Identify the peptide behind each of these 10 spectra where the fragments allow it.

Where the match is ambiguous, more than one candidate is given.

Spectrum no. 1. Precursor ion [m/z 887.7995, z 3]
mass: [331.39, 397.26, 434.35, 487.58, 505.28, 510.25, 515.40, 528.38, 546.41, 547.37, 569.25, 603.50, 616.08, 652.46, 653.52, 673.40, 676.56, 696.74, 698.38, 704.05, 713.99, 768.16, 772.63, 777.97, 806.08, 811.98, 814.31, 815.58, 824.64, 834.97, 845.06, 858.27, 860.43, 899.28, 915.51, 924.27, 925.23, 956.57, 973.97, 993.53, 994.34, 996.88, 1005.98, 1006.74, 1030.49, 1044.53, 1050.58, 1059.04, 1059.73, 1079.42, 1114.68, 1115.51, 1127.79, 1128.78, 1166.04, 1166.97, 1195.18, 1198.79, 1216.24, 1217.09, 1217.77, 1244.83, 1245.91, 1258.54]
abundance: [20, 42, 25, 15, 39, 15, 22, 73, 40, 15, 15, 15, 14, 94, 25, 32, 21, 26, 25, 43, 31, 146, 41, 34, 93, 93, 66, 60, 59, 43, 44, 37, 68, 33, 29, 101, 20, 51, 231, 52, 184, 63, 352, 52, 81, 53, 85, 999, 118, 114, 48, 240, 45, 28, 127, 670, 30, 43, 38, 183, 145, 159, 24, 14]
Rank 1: (+42.01)-STTTIGLVQALGAHLYQNVFAC(+57.02)VR (confidence 0.80)
Peak assignments: {"y3+": 434.35, "y4+": 505.28, "b5+": 546.41, "b5+ 13C": 547.37, "y5+": 652.46, "y5+ 13C": 653.52, "b7-H2O+": 698.38, "y11++": 704.05, "y13++": 768.16, "y14++": 824.64, "b16++": 834.97, "b17++": 899.28, "y16++": 924.27, "y17++": 973.97, "y8+": 993.53, "b19++": 1005.98, "y18++": 1030.49, "y19++": 1059.04, "b20++": 1079.42, "b21++": 1114.68, "y20++": 1115.51, "b11+": 1127.79, "b11+ 13C": 1128.78, "y21++": 1166.04, "y22++": 1216.24}

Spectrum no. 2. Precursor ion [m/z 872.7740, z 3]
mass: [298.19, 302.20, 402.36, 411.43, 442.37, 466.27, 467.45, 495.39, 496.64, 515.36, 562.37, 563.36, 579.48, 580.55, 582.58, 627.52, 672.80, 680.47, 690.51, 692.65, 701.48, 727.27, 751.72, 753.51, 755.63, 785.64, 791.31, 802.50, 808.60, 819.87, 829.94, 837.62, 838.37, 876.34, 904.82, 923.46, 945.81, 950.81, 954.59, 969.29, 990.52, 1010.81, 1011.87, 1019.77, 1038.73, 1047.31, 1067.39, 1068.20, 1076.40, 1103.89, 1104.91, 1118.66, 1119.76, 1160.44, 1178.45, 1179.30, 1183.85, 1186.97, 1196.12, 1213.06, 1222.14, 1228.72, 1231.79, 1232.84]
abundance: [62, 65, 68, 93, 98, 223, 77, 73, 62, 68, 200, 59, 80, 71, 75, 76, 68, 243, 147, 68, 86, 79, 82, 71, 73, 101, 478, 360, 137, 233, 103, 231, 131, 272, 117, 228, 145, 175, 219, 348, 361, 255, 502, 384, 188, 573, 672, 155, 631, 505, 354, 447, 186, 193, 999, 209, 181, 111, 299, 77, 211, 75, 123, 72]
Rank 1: LIALLANGEFHSGEQLGE(+57.02)TLGM(+15.99)SR (confidence 0.50) / LIALLANGEFH(+57.02)SGEQLGETLGM(+15.99)SR (confidence 0.10) / LIALLANGEFHSGE(+57.02)QLGETLGM(+15.99)SR (confidence 0.05) / LIALLANGE(+57.02)FHSGEQLGETLGM(+15.99)SR (confidence 0.05)
The doubt is over which residue is modified.
Peak assignments (best match): {"b3+": 298.19, "b4+": 411.43, "y4+": 466.27, "y4+ 13C": 467.45, "y5-NH3+": 562.37, "y5-NH3+ 13C": 563.36, "y5+": 579.48, "y6+": 680.47, "b14++": 727.27, "b15++": 791.31, "b17++": 876.34, "y8+": 923.46, "y17++": 954.59, "b18++": 969.29, "y18++": 1011.87, "b19++": 1019.77, "y19++": 1047.31, "b20-H2O++": 1067.39, "b20++": 1076.40, "y20++": 1103.89, "y21++": 1160.44, "b22++": 1178.45}

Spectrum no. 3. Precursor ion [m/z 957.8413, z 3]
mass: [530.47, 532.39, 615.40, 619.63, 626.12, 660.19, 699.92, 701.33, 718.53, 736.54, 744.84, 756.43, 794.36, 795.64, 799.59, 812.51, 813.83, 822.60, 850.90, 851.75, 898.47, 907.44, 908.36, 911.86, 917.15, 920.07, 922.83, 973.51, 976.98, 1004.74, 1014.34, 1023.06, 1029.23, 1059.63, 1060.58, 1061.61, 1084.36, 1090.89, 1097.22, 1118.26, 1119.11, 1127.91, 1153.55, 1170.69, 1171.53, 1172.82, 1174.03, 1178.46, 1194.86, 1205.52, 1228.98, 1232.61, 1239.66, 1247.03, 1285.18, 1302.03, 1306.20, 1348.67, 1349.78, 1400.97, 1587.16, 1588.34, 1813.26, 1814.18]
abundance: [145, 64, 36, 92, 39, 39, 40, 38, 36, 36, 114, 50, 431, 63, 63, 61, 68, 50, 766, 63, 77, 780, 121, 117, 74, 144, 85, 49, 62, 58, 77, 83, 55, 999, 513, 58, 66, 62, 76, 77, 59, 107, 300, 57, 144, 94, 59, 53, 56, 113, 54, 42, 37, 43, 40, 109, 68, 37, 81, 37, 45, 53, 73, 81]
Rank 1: no confident match

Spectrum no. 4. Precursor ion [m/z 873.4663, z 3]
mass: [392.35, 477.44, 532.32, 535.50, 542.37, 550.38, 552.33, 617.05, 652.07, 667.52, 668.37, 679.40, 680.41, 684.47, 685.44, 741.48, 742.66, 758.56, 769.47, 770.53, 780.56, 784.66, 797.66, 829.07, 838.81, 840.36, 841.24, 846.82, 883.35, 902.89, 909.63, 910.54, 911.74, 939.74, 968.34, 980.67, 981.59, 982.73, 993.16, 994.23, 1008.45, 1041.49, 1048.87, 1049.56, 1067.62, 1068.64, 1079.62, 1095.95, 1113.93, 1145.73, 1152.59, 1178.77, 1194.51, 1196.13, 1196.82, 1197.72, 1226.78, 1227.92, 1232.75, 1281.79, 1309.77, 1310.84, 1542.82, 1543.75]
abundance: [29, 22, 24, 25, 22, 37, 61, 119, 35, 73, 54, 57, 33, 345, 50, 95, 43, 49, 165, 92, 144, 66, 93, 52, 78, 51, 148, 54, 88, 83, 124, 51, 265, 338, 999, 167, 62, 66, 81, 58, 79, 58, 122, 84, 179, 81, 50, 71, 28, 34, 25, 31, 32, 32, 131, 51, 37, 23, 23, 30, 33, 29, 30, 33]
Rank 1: DTIVLLC(+57.02)KPE(+57.02)PELNAAIPSANPAK (confidence 0.20) / DTIVLLC(+57.02)K(+57.02)PEPELNAAIPSANPAK (confidence 0.10) / DTIVLLC(+57.02)KPEPE(+57.02)LNAAIPSANPAK (confidence 0.05)
The doubt is over which residue is modified.
Peak assignments (best match): {"b5+": 542.37, "y7-NH3+": 667.52, "y7+": 684.47, "y7+ 13C": 685.44, "y8-NH3+": 780.56, "y8+": 797.66, "y16++": 838.81, "y17++ or b16-H2O++": 902.89, "b16++": 911.74, "y10+": 939.74, "b17++": 968.34, "y18++": 982.73, "b10+": 1226.78, "b10+ 13C": 1227.92}

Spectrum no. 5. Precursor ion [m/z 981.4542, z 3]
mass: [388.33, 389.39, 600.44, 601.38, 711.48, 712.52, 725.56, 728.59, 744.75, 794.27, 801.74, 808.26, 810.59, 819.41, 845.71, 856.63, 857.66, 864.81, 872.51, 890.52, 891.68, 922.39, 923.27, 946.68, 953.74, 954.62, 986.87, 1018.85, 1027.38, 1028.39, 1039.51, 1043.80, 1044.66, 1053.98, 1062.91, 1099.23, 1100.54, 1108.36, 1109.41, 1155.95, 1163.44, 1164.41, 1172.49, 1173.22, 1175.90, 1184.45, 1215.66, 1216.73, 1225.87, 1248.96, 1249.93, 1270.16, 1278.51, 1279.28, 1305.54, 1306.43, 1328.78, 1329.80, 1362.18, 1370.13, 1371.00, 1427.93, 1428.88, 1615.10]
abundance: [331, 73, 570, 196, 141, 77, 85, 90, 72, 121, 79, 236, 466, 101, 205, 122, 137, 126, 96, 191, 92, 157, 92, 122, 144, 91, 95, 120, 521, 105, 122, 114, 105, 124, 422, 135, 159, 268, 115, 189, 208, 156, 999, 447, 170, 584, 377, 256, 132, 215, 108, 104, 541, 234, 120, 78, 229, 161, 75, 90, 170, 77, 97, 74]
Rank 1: FGELEGWAPS(+27.99)HYLVLDENEQPDPSGK (confidence 0.80)
Peak assignments: {"y4+": 388.33, "y4+ 13C": 389.39, "y6+": 600.44, "y6+ 13C": 601.38, "y7-NH3+": 711.48, "y7-NH3+ 13C": 712.52, "y7+": 728.59, "b14++": 808.26, "b7+": 819.41, "b8-H2O+": 872.51, "b8+": 890.52, "b8+ 13C": 891.68, "b16++": 922.39, "b17++": 986.87, "y18++": 1027.38, "b18++": 1043.80, "y19++": 1062.91, "b19-H2O++": 1099.23, "y10+": 1100.54, "b19++": 1108.36, "y20++": 1155.95, "b20++": 1172.49, "y21++": 1184.45, "y11+": 1215.66, "y11+ 13C": 1216.73, "y22++": 1248.96, "b22++": 1278.51, "y23++": 1305.54, "y12+": 1328.78, "y12+ 13C": 1329.80, "b24++ or y24++": 1370.13, "y13+": 1427.93}

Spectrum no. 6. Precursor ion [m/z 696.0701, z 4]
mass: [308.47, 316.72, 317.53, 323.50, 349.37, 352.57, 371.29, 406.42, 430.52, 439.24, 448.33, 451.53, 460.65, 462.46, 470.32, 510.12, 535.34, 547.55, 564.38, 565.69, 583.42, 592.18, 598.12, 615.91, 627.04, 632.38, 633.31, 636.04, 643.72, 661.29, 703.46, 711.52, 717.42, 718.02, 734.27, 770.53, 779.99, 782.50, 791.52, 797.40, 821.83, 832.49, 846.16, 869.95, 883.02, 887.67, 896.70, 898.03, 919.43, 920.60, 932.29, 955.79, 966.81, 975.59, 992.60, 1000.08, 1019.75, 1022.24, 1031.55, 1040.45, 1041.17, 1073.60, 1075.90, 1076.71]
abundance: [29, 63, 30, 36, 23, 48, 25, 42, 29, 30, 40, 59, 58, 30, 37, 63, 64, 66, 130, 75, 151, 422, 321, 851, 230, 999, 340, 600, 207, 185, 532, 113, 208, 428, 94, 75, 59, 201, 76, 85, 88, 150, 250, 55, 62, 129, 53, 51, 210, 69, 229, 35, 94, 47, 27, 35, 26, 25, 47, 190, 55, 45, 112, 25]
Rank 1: GGLKGSKSEDS(+79.97)ELPPQTASEAPSEGSR (confidence 0.35) / GGLKGS(+79.97)KSEDSELPPQTASEAPSEGSR (confidence 0.25) / GGLKGSKS(+79.97)EDSELPPQTASEAPSEGSR (confidence 0.20)
The doubt is over which residue is modified.
Peak assignments (best match): {"y4+": 448.33, "y5+": 535.34, "b17+++": 598.12, "y6+": 632.38, "y6+ 13C": 633.31, "b13-H3PO4++": 636.04, "b20-H3PO4+++": 661.29, "y7+": 703.46, "b21+++ or b22-H3PO4+++": 717.42, "b24+++": 821.83, "y8+": 832.49, "b16++": 846.16, "b18-H3PO4++": 883.02, "b17-H2O++": 887.67, "b17++": 896.70, "y9+": 919.43, "b18++": 932.29, "b19-H2O++": 966.81, "b19++": 975.59, "b20++": 1040.45, "y11-H2O+": 1073.60, "b21++": 1075.90}

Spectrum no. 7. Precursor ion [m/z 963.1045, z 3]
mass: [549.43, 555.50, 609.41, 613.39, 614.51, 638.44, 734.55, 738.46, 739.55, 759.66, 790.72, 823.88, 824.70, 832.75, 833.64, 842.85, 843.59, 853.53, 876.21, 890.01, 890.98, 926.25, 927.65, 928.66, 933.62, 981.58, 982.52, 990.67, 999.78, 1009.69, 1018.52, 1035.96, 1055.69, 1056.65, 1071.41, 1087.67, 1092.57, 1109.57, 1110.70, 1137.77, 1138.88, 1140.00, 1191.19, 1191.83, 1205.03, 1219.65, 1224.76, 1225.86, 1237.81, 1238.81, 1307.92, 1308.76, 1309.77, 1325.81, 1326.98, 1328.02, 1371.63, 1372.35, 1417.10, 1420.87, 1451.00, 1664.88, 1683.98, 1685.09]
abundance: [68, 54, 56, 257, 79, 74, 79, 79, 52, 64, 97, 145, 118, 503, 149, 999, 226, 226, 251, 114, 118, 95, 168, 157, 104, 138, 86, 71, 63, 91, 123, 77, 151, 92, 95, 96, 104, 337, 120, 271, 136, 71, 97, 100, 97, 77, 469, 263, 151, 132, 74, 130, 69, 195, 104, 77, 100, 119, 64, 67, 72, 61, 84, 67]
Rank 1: SFGTRPLSSGFSPEEAQQQDEEFE(+57.02)K (confidence 0.35) / SFGTRPLSSGFSPEEAQQQDEE(+57.02)FEK (confidence 0.30)
The doubt is over which residue is modified.
Peak assignments (best match): {"b5+": 549.43, "y8++": 555.50, "y4+": 609.41, "y5+": 738.46, "b7+": 759.66, "b15++": 790.72, "y13++": 832.75, "y6+": 853.53, "y14++": 876.21, "b17++": 890.01, "b9+": 933.62, "y7+": 981.58, "y7+ 13C": 982.52, "b10+": 990.67, "y8-NH3+": 1092.57, "y8+": 1109.57, "y8+ 13C": 1110.70, "b11+": 1137.77, "b11+ 13C": 1138.88, "b22++": 1205.03, "y9-H2O+": 1219.65, "b12+": 1224.76, "b12+ 13C": 1225.86, "y9+": 1237.81, "y9+ 13C": 1238.81, "y10+": 1308.76, "y10+ 13C": 1309.77, "b14+": 1451.00}

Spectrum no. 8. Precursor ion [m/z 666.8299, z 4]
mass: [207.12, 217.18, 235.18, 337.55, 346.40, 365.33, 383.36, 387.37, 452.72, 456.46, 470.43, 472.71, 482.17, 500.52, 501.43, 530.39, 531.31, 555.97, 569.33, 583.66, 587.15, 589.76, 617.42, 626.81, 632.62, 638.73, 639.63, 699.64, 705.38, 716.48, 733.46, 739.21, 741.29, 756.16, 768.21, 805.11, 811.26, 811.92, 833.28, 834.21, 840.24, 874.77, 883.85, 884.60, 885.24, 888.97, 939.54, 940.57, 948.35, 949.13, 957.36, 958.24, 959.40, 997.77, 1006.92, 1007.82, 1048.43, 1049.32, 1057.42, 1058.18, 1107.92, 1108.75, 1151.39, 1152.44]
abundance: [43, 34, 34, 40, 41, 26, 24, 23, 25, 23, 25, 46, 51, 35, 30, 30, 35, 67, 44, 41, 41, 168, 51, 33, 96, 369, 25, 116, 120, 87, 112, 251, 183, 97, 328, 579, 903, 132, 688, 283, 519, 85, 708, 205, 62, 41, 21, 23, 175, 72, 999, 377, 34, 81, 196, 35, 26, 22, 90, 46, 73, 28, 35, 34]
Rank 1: FSESTTVFTGQC(+57.02)FIDRN(+0.98)GKEVLK (confidence 0.80) / FSESTTVFTGQC(+57.02)FIDR(+0.98)NGKEVLK (confidence 0.05)
The doubt is over which residue is modified.
Protein: Avidin (AVD, P02701) | Protein positions: 96-118
Peak assignments (best match): {"a2+": 207.12, "b2-H2O+": 217.18, "b2+": 235.18, "y16+++": 638.73, "y18+++": 705.38, "y20+++": 768.21, "y14++": 833.28, "b22+++ or y22+++": 840.24, "y15-H2O++ or y15-NH3++": 874.77, "y15++": 883.85, "y16-H2O++ or y16-NH3++": 948.35, "y16++": 957.36, "y17-H2O++": 997.77, "y17++": 1006.92, "b10+ or y18++": 1057.42}

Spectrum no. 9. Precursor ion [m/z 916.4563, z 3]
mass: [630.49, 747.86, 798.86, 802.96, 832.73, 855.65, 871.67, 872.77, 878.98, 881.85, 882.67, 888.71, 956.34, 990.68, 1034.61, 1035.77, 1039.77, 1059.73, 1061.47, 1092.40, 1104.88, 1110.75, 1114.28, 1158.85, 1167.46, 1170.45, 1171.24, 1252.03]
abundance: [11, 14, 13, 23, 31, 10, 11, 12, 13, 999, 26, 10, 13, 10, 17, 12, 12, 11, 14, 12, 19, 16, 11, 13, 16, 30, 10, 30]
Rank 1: DAEVIVDWRPLDDALDSS(+27.99)SILYAR (confidence 0.15) / DAEVIVDWRPLDDALDSSS(+27.99)ILYAR (confidence 0.15) / DAEVIVDWRPLDDALDS(+27.99)SSILYAR (confidence 0.10)
The doubt is over which residue is modified.
Peak assignments (best match): {"y15++": 832.73, "b21++": 1170.45, "b22++": 1252.03}

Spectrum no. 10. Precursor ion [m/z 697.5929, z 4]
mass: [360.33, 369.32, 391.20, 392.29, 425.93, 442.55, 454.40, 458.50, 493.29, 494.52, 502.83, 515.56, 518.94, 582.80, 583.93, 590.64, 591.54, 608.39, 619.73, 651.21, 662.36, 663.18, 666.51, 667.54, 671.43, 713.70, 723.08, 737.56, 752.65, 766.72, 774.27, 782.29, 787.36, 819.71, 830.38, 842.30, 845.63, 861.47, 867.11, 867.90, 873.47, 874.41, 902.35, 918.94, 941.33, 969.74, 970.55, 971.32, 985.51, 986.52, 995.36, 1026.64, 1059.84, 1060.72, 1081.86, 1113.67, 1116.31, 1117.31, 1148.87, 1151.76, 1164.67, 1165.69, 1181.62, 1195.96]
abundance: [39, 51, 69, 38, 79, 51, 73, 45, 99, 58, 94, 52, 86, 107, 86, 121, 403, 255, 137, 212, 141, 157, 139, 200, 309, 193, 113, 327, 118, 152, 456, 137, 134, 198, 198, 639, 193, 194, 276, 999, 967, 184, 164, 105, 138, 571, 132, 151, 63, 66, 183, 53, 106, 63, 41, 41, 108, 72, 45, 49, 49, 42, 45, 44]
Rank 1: AVEEKIEWLE(+57.02)SHQDADIEDFKAK (confidence 0.30) / AVEEKIEWLESH(+57.02)QDADIEDFKAK (confidence 0.25) / AVEEKIEWLESHQD(+57.02)ADIEDFKAK (confidence 0.10)
The doubt is over which residue is modified.
Peak assignments (best match): {"y6++": 369.32, "y7++": 425.93, "y4+": 493.29, "y9++": 518.94, "y5+": 608.39, "y6+": 737.56, "y13++": 752.65, "y19+++": 787.36, "y20+++": 830.38, "y14++": 845.63, "y21+++": 873.47, "y15++": 902.35, "b16++": 969.74, "b8+": 985.51, "y16++": 995.36, "y17++": 1059.84, "y18++": 1116.31}

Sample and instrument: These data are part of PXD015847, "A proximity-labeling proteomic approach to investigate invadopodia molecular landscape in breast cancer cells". The sample was sourced from Homo sapiens. The proteins had been digested by trypsin. Instrument of acquisition: LTQ Orbitrap Velos. Low-resolution MS/MS; allow 0.5 m/z on fragment masses.